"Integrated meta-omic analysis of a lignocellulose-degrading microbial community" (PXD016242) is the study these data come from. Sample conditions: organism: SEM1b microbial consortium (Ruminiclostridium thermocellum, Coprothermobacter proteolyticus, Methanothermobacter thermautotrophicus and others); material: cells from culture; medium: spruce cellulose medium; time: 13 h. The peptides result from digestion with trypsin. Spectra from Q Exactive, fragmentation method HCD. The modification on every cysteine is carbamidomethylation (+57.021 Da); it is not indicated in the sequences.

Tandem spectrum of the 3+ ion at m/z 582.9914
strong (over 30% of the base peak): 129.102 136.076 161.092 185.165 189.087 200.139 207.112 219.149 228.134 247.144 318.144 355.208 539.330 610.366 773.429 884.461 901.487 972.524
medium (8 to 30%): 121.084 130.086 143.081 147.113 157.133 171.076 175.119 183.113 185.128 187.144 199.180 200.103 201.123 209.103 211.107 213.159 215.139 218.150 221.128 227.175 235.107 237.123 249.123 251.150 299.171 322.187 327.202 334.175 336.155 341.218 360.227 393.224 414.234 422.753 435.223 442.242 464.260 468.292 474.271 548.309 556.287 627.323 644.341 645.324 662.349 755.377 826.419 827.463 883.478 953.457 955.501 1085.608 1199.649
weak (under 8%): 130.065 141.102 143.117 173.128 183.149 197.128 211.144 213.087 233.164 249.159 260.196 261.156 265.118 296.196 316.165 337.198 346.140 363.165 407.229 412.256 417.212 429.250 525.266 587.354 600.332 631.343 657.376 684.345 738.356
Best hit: TSFVLNIAQYAAIHAK (very strong)
Mods: none | Chemical formula: C81H127N21O22 | Theoretical neutral mass: 1745.9465 Da | Matched intensity: 78% | Bonds covered: 14 of 15 | Species: Acetivibrio thermocellus | Measured neutral mass: 1745.952 Da | Residues the ladder does not order: T1-S2
Labelled peaks: 147.113 (y1) | 218.150 (y2) | 355.208 (y3) | 468.292 (y4) | 539.330 (y5) | 610.366 (y6) | 773.429 (y7) | 901.487 (y8) | 972.524 (y9) | 1085.608 (y10) | 1199.649 (y11) | 600.332 (y11²⁺) | 189.087 (b2) | 336.155 (b3) | 435.223 (b4) | 548.309 (b5) | 662.349 (b6) | 129.102 (y1-H2O) | 130.086 (y1-NH3) | 200.139 (y2-H2O) | 201.123 (y2-NH3) | 337.198 (y3-H2O) | 884.461 (y8-NH3) | 955.501 (y9-NH3) | 171.076 (b2-H2O) | 318.144 (b3-H2O) | 417.212 (b4-H2O) | 644.341 (b6-H2O) | 645.324 (b6-NH3) | 161.092 (a2) | 407.229 (a4) | 143.081 (internal AA) | 157.133 (internal IA-CO) | 185.128 (internal IA) | 185.165 (internal VL-CO) | 200.103 (internal AQ) | 207.112 (internal SF-CO) | 209.103 (internal HA) | 213.159 (internal VL) | 219.149 (internal FV-CO) | 228.134 (internal LN) | 235.107 (internal SF) | 247.144 (internal FV) | 251.150 (internal IH) | 299.171 (internal NIA) | 316.165 (internal SFV-H2O) | 322.187 (internal AIH) | 327.202 (internal VLN) | 334.175 (internal SFV) | 341.218 (internal LNI) | 360.227 (internal FVL) | 363.165 (internal AQY) | 393.224 (internal AAIH) | 412.256 (internal LNIA) | 474.271 (internal FVLN) | 136.076 (imm(Y))